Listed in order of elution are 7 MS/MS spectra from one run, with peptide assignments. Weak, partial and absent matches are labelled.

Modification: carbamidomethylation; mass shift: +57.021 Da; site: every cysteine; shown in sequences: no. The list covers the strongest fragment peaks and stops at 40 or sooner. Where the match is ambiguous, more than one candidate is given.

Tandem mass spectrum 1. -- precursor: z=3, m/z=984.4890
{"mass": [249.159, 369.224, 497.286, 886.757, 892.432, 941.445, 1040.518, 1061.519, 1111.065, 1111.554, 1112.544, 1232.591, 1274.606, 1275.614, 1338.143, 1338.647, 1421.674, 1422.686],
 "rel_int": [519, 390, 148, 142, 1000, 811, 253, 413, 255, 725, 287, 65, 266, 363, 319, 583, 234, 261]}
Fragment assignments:
- y12, 1421.674
- y19++, 1061.519
- y20++ +V, 1111.065
- b25++, 1338.647
- a2, 249.159
- y12 iso1, 1422.686
First choice: YLPNGNAVTNLSLATSEQWTDKQSGQK selected as M+1 (confidence 0.35); YLPN(+0.98)GNAVTNLSLATSEQWTDKQSGQK (confidence 0.15); YLPNGN(+0.98)AVTNLSLATSEQWTDKQSGQK (confidence 0.10)

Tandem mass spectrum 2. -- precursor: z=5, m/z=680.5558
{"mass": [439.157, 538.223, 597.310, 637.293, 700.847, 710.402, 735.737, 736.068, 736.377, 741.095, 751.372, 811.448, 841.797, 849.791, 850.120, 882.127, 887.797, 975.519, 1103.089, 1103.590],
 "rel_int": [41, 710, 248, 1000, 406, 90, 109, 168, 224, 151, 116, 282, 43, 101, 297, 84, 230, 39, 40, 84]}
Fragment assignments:
- y15++, 975.519
- y18++ +AAL, 1103.089
- y18+++, 735.737
- y21+++ +GGL, 811.448
- y22+++ +D, 849.791
- y23+++ +N, 887.797
- b4, 439.157
- b5 +V, 538.223
- b6 +V, 637.293
- y18+++ iso1, 736.068
- y22+++ iso1, 850.120
- y18++ iso1, 1103.590
First choice: HADDVVVNDGGLAALHEQIDRLHHFYLTLK selected as M+2 (confidence 0.85)
Monoisotopic mass: 3395.7375 Da

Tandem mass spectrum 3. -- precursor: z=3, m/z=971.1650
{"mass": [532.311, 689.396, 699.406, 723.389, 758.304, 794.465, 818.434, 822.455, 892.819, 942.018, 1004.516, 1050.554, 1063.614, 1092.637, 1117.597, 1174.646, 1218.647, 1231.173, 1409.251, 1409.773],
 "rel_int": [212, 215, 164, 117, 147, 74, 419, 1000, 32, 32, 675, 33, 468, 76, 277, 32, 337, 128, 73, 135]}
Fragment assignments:
- y6, 689.396
- y7 +E, 818.434
- y8 +W, 1004.516
- y9 +L, 1117.597
- y10 +T, 1218.647
- b7, 723.389
- b8 +V, 822.455
- b10 +PM, 1050.554
- a8, 794.465
First choice: ARNPNGLVPMLEDGDLTLWESNTIVR selected as M+1 (confidence 0.90)
Monoisotopic mass: 2909.4705 Da

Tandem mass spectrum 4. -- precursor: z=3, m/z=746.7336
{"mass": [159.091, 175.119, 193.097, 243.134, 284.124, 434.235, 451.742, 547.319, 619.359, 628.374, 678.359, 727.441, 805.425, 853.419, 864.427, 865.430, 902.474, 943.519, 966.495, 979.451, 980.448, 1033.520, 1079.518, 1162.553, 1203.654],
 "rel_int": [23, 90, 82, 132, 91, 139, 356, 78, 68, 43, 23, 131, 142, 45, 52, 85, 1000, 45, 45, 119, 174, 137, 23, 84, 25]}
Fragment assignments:
- y1 +R, 175.119
- y5, 619.359
- y7 +GE, 805.425
- y8 +P, 902.474
- y8++, 451.742
- y9 +M, 1033.520
- y10 +E, 1162.553
- b6, 628.374
- b7 +V, 727.441
- b11, 1203.654
- b9-H2O, 943.519
- internal-LE, 243.134
- internal-PGE, 284.124
First choice: TDKAVLVFSLEMPGESLIMR selected as M+2 (confidence 0.65); SEKAVLVFSLEMPGESLIMR selected as M+2 (confidence 0.25)
More than one peptide fits the precursor and some of the fragments.

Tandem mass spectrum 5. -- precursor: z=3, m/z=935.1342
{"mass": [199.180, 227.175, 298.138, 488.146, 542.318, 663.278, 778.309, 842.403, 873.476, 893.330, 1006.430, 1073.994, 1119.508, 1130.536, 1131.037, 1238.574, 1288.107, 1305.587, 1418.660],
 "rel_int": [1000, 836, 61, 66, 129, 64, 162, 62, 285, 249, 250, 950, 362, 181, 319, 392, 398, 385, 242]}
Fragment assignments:
- y5, 663.278
- y6 +D, 778.309
- y7 +D, 893.330
- y8 +I, 1006.430
- y9 +L, 1119.508
- y10 +W, 1305.587
- y11 +L, 1418.660
- y17++, 1073.994
- y18++ +L, 1130.536
- y20++ +SE, 1238.574
- y21++ +V, 1288.107
- b2 +LI, 227.175
- b5 +VSE, 542.318
- a2, 199.180
- internal-PDCD, 488.146
- y18++ iso1, 1131.037
First choice: LIVSELPDCDLKLWLIDDQNMDR selected as M+2 (confidence 0.99)
Monoisotopic mass: 2800.3776 Da

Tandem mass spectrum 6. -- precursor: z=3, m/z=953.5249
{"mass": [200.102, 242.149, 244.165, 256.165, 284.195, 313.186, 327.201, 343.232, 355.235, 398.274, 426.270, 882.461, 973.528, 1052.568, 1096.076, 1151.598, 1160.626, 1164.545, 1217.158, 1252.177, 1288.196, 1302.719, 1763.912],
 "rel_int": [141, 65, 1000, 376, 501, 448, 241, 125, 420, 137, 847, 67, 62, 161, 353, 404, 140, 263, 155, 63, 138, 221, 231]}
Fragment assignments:
- y2 +PK, 244.165
- y3 +V, 343.232
- y16, 1763.912
- y16++, 882.461
- y20++, 1052.568
- y21++ +S, 1096.076
- y24++ +AIQ, 1252.177
- b3 +AVI, 284.195
- b4 +A, 355.235
- b5 +A, 426.270
- y22-NH3++, 1151.598
- a5, 398.274
- internal-IQ, 242.149
- internal-IAA, 256.165
- internal-AIQ, 313.186
First choice: AVIAAIQSGALVGAETEHLDIINLDVPK selected as M+1 (confidence 0.80); AVIAAIQ(+0.98)SGALVGAETEHLDIINLDVPK (confidence 0.05)
Deamidation and a 13C precursor both add about 1 Da.

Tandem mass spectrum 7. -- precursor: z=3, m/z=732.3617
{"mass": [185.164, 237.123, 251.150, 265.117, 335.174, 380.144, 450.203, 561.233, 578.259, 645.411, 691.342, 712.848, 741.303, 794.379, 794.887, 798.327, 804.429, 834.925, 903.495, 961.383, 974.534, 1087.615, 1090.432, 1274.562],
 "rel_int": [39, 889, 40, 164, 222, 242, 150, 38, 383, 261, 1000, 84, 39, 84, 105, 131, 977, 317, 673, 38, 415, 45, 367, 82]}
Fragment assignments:
- y3 +GMK, 335.174
- y4 +D, 450.203
- y5 +Q, 578.259
- y6 +I, 691.342
- y7 +I, 804.429
- y8 +V, 903.495
- y9 +A, 974.534
- y10 +L, 1087.615
- b2 +TY, 265.117
- b3 +D, 380.144
- y5-NH3, 561.233
- a2, 237.123
First choice: TYDP(+15.99)TYGYELAVIIQDGMK selected as M+2 (confidence 0.45)

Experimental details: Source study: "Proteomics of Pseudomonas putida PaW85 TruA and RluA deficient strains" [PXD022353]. The material is from Pseudomonas putida KT2440. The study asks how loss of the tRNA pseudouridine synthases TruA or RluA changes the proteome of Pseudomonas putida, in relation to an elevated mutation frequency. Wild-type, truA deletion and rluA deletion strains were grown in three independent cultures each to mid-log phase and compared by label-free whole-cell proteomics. Conditions of this sample: strain: PaW85 (KT2440 isogenic); material: whole cells; genotype: truA deletion; medium: M9 glucose + casamino acids; time: mid-log phase. enzyme=trypsin. Acquisition instrument: LTQ Orbitrap XL.